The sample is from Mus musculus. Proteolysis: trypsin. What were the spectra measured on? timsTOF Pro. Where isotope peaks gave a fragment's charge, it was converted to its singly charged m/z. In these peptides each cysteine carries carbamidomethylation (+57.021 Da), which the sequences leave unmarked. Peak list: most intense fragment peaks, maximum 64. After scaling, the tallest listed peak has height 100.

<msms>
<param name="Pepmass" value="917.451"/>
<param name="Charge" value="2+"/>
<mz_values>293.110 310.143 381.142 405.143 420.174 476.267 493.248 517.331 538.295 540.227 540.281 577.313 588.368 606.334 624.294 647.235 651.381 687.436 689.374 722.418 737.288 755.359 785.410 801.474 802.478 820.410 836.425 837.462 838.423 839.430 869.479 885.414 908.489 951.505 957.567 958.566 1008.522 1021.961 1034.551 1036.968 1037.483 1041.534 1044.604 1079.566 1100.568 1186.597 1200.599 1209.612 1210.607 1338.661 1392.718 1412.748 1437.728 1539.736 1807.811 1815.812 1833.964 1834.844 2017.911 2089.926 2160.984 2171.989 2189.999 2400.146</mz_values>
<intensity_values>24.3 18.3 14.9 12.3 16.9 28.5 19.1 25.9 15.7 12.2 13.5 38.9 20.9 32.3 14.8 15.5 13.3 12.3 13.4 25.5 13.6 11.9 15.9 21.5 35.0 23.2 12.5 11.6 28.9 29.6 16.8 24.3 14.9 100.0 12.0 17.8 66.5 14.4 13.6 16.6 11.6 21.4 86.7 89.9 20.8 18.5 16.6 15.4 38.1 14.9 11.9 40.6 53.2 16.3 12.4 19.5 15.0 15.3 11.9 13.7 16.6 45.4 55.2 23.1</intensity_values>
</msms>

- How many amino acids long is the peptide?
  It contains 17 residues.

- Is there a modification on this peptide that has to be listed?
  The answer is no.

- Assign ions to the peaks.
  y2 +QY = 310.143; y5 +QVS = 624.294; b5 = 493.248; b6 +L = 606.334; b8 +TM = 838.423; b9 +L = 951.505; b10 +G = 1008.522; b11 +A = 1079.566; b11²⁺ = 540.281; b12 +M = 1210.607; b13 +Q = 1338.661; b14 +V = 1437.728; y2-NH3 = 293.110; b7-H2O = 689.374; b8-H2O = 820.410; b8+i = 839.430

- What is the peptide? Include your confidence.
  GGHLQLTMLGAMQVSQY
Match confidence: almost certain, 99%

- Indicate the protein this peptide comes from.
  Succinyl-CoA:3-ketoacid coenzyme A transferase 2A, mitochondrial (Oxct2a, Q9JJN4), residues 389 to 405; it is shared, with other genes numbering 1.

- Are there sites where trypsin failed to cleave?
  It has none.

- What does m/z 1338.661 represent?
  Identity of m/z 1338.661: b13 - the first 13 residues (GGHLQLTMLGAMQ), charge 1+.